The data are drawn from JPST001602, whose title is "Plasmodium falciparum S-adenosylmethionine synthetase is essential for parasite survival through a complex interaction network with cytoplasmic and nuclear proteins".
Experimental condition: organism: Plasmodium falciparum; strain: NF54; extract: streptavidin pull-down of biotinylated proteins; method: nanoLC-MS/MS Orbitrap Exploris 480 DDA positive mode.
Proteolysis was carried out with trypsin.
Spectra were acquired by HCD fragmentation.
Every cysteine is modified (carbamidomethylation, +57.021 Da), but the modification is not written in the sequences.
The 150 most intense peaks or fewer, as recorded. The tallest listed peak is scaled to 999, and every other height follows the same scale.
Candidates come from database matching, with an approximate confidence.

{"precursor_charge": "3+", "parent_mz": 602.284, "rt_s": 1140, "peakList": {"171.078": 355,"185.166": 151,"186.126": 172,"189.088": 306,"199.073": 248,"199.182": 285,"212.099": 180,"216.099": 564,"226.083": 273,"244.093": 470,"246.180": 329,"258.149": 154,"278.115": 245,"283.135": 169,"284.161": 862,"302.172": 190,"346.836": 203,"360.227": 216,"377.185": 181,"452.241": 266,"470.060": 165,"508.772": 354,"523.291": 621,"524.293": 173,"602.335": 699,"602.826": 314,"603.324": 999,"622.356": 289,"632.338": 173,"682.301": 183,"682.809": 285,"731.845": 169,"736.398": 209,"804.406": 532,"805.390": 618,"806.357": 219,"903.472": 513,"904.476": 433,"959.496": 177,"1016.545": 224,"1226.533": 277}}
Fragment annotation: 246.180 (y2) | 360.227 (y3) | 523.291 (y4) | 622.356 (y5) | 736.398 (y6) | 1226.533 (y10) | 682.301 (y11 2+) | 731.845 (y12 2+) | 244.093 (b2) | 226.083 (b2-H2O) | 216.099 (a2) | 524.293 (y4 isotope) | 682.809 (y11 2+ isotope)
First choice: NEVVHCDNTNVYNVK, very high, 99%
PTMs: only the fixed ones; Formula: C75H117N23O27S; Monoisotopic mass: 1803.8210 Da; Backbone bonds with an ion: 9 of 14; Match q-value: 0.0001; Order not shown by the fragments: N1-E2, C6-T9, V14-K15